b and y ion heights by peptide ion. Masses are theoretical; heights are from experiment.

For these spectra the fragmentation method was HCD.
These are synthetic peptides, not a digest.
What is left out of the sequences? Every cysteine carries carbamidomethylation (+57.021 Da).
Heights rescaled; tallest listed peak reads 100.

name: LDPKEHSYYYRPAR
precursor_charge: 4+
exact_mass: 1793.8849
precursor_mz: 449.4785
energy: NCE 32
mzs: [175.1190,229.1183,343.2088,404.8685,413.2219,484.9017,490.5810,494.7536,517.2526,522.9319,538.2696,583.3086,606.7991,671.3204,726.8489,735.3679,825.4366]
intensities: [26.0,19.0,30.0,5.0,7.0,10.0,28.0,12.0,9.0,84.0,35.0,2.0,54.0,100.0,6.0,42.0,2.0]
annotation: ["y1","b2","y3","y9^3","y6^2","b11^3","y11^3","y7^2","b12^3","y12^3","y8^2","b5","y9^2","y10^2","b11^2","y11^2","y6"]

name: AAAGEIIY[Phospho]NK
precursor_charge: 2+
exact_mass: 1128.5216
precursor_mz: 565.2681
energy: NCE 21
mzs: [143.0815,147.1128,214.1186,261.1557,271.1401,365.6804,400.1827,430.2017,458.7124,494.2310,504.1854,513.2667,529.7495,617.2695,626.3508,730.3535,859.3961,869.3804,916.4176,983.4234,987.4547]
intensities: [36.0,3.0,30.0,10.0,14.0,1.0,44.0,2.0,5.0,100.0,61.0,48.0,19.0,95.0,25.0,80.0,17.0,6.0,57.0,2.0,42.0]
annotation: ["b2","y1","b3","y2","b4","y5^2","b5","y6^2","y7^2","y8^2","y3","b6","y9^2","y4","b7","y5","y6","b8","y7","b9","y8"]

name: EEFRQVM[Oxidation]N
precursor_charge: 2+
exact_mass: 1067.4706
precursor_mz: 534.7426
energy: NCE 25
mzs: [133.0608,259.0925,280.0962,379.1646,395.1981,405.7000,468.7158,507.2232,562.2620,663.3243,690.3206,789.3890,810.3927,936.4244]
intensities: [69.0,21.0,100.0,11.0,10.0,4.0,18.0,3.0,8.0,19.0,12.0,67.0,39.0,44.0]
annotation: ["y1","b2","y2","y3","b6^2","y6^2","b7^2","y4","b4","y5","b5","b6","y6","b7"]

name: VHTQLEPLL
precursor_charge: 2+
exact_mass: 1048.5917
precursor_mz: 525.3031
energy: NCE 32
mzs: [132.1019,237.1346,245.1860,338.1823,342.2387,354.6874,403.2138,466.2408,579.3250,708.3675,805.4203,918.5043]
intensities: [34.0,10.0,15.0,8.0,37.0,8.0,7.0,20.0,31.0,100.0,15.0,7.0]
annotation: ["y1","b2","y2","b3","y3","b6^2","b7^2","b4","b5","b6","b7","b8"]

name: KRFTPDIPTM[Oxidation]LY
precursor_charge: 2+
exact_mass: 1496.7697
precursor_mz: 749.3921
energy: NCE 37
mzs: [182.0812,285.2033,295.1652,373.2032,429.7452,442.2006,478.2716,528.7955,533.3195,602.3132,630.3722,640.3011,745.3992,858.4832,1056.5836,1203.6190]
intensities: [5.0,2.0,6.0,5.0,6.0,3.0,2.0,2.0,4.0,2.0,1.0,5.0,100.0,35.0,4.0,2.0]
annotation: ["y1","b2","y2","b6^2","b7^2","y3","b8^2","b9^2","b4","b10^2","b5","y5","b6","b7","b9","b10"]

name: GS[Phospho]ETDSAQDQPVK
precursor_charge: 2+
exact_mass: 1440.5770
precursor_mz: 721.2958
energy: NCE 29
mzs: [147.1128,246.1812,343.2340,471.2926,544.7646,586.3195,714.3781,785.4152,872.4472,987.4742,1088.5219,1217.5645]
intensities: [35.0,8.0,100.0,24.0,3.0,36.0,61.0,69.0,83.0,87.0,77.0,4.0]
annotation: ["y1","y2","y3","y4","y10^2","y5","y6","y7","y8","y9","y10","y11"]

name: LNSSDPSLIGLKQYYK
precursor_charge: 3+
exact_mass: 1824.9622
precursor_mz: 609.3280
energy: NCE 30
mzs: [147.1128,228.1343,310.1761,315.1663,473.2395,506.7949,563.3370,601.2980,606.8530,655.3793,712.8928,729.3930,756.4089,799.9249,814.3941,842.4771,856.9464,899.4985,984.4996,1012.5826,1125.6666,1212.6987,1309.7515]
intensities: [17.0,30.0,8.0,3.0,4.0,2.0,2.0,8.0,5.0,100.0,25.0,9.0,17.0,54.0,2.0,2.0,28.0,35.0,2.0,18.0,4.0,2.0,10.0]
annotation: ["y1","b2","y2","b3","y3","y8^2","y9^2","y4","y10^2","y11^2","y12^2","y5","y13^2","y14^2","b8","y6","y15^2","y7","b10","y8","y9","y10","y11"]

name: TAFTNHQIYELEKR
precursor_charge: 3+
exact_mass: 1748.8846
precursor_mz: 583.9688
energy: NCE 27
mzs: [173.0921,175.1190,273.1739,303.2139,320.1605,337.6952,400.6879,419.2269,421.2082,432.2565,538.7616,545.3406,608.3276,665.3491,672.3100,674.3832,715.8730,789.4072,800.3686,824.9257,837.4465,913.4526,950.5306,1078.5891,1205.5586]
intensities: [32.0,7.0,3.0,10.0,5.0,2.0,3.0,4.0,2.0,4.0,2.0,9.0,10.0,10.0,2.0,12.0,31.0,100.0,4.0,15.0,15.0,5.0,5.0,5.0,2.0]
annotation: ["b2","y1","y4^2","y2","b3","y5^2","b7^2","y6^2","b4","y3","b9^2","y4","y9^2","y10^2","b6","y5","y11^2","y12^2","b7","y13^2","y6","b8","y7","y8","b10"]

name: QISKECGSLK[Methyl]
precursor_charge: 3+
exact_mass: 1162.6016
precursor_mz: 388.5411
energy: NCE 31
mzs: [161.1284,181.1259,274.2125,289.6520,361.2445,418.2207,418.2660,461.7368,502.2475,518.2788,578.2966,586.3195,707.3392,835.4342,922.4662]
intensities: [41.0,1.0,21.0,5.0,20.0,23.0,55.0,78.0,6.0,2.0,74.0,5.0,100.0,6.0,6.0]
annotation: ["y1","y3^2","y2","y5^2","y3","y7^2","y4","y8^2","b9^2","y9^2","y5","b5","y6","y7","y8"]